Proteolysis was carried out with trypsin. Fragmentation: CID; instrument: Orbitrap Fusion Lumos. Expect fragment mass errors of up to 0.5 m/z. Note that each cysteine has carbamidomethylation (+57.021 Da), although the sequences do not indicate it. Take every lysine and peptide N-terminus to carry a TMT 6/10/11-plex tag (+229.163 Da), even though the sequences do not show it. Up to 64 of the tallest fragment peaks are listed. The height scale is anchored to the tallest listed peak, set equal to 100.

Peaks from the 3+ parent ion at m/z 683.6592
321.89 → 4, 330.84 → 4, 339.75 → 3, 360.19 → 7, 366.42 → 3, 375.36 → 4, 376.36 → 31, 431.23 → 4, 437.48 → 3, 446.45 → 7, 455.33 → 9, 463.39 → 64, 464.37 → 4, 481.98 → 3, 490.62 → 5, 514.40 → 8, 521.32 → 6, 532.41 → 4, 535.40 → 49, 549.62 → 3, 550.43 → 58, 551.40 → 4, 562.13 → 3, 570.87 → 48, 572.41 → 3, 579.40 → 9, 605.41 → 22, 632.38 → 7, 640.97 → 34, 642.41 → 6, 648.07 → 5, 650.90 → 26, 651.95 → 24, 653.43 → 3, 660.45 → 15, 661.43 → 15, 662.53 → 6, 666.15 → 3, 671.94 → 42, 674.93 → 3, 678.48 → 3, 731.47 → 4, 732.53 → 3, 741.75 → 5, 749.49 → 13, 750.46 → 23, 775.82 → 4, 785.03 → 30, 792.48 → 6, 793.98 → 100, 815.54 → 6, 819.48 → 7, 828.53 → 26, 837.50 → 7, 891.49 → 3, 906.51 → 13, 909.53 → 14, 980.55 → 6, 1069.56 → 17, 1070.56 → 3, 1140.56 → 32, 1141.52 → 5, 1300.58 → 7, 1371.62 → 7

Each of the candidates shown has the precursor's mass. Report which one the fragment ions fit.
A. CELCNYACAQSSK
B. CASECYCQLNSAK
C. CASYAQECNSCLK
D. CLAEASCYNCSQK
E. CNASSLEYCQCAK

A.

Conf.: confident, 99%
Ion assignments:
- 376.36: y1
- 463.39: y2
- 550.43: y3
- 678.48: y4
- 339.75: y4++
- 749.49: y5
- 375.36: y5++
- 909.53: y6
- 455.33: y6++
- 980.55: y7
- 572.41: y8++
- 632.38: b3
- 792.48: b4
- 906.51: b5
- 1069.56: b6
- 535.40: b6++
- 1140.56: b7
- 570.87: b7++
- 1300.58: b8
- 650.90: b8++
- 1371.62: b9
- 750.46: b10++
- 793.98: b11++
- 837.50: b12++
- 532.41: y3-H2O
- 660.45: y4-H2O
- 661.43: y4-NH3
- 731.47: y5-H2O
- 891.49: y6-H2O
- 785.03: b11-H2O++
- 828.53: b12-H2O++
- 464.37: y2 M+1
- 551.40: y3 M+1
- 662.53: y4-NH3 M+1
- 1070.56: b6 M+1
- 1141.52: b7 M+1